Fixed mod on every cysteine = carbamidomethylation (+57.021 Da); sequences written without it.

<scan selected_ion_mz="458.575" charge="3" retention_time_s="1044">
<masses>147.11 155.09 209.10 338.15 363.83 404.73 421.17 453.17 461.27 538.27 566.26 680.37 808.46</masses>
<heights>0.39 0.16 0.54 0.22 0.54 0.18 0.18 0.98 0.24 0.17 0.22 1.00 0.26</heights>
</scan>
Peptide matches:
* HAEDIKYEQLK, 0.99
Matched intensity: 86%
Bond coverage: 6 of 10
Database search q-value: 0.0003
Observed mass: 1372.703 Da
Specificity: one end was not made by the enzyme
Stretches of unproven order: H1-A2, Y7-L10
Annotation: y1 147.11, b2 209.10, b3 338.15, y6^2 404.73, int. YEQ 421.17, b4 453.17, y7^2 461.27, a5 538.27, b5 566.26, y5 680.37, y6 808.46

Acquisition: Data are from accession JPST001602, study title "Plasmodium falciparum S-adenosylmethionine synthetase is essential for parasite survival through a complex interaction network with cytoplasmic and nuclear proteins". The sample: organism: Plasmodium falciparum; strain: NF54; extract: streptavidin pull-down of biotinylated proteins; method: nanoLC-MS/MS Orbitrap Exploris 480 DDA positive mode. The protein sample was treated with trypsin for digestion. Fragmentation type: HCD.